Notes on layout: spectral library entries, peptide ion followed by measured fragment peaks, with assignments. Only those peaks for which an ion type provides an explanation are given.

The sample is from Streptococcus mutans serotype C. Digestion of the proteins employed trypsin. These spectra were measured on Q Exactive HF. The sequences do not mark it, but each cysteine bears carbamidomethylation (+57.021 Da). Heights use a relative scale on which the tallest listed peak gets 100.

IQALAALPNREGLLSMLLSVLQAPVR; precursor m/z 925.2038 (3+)
242.150:66 [b2]; 313.187:85 [b3]; 442.277:57 [y4];
568.336:20 [b6]; 570.336:22 [y5]; 683.416:90 [y6];
782.484:26 [y7]; 869.520:100 [y8]; 982.595:65 [y9];
1047.089:50 [y19^2]; 1095.689:28 [y10]; 1139.141:32 [y21^2];
1174.682:26 [y22^2]; 1231.209:23 [y23^2]; 1266.712:19 [y24^2];
1313.748:22 [y12]
Confidence: 99%